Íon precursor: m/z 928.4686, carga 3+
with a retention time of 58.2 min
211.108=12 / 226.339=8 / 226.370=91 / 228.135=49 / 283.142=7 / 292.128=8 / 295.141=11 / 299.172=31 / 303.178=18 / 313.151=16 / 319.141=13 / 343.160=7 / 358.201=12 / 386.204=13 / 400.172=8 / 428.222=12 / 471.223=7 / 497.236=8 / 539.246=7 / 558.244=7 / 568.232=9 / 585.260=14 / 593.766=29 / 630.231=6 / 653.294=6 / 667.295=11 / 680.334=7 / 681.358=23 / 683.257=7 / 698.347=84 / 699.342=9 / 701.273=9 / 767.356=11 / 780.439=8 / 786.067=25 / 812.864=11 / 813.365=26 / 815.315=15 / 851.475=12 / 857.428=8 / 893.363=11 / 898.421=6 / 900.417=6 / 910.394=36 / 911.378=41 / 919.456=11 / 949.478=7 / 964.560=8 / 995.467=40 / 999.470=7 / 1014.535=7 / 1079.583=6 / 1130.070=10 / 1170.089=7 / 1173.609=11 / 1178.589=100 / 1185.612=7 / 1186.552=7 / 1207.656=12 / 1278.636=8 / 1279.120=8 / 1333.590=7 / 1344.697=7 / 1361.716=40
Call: VQAEPPQTDIDLDPNADLAYNSLKR (90%)
PTMs: none; Chemical formula: C120H191N33O43; Monoisotopic mass: 2782.3774 Da; Matched intensity: 31%; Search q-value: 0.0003; From protein: Unconventional myosin-Vb (MYO5B, Q9ULV0); Location: 1178-1202
Ion assignments: 780.44 is y6+, 851.48 is y7+ +A, 964.56 is y8+ +L, 1079.58 is y9+ +D, 1361.72 is y12+ +PNA, 681.36 is y12++, 1130.07 is y20++, 1178.59 is y21++ +P, 1278.64 is y23++ +AE, 228.14 is b2+ +VQ, 299.17 is b3+ +A, 1344.70 is y12-NH3+, 1170.09 is y21-NH3++, 211.11 is b2-NH3+, 283.14 is int. PNA, 539.25 is int. PPQTD

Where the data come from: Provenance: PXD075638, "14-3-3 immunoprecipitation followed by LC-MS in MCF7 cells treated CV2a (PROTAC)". The material is from Homo sapiens. Experimental condition: strain: MCF7; material: cells; extract: pan-14-3-3 immunoprecipitation. The proteins underwent trypsin digestion. Peptides were fragmented with HCD and the spectra were recorded on Orbitrap Exploris 480.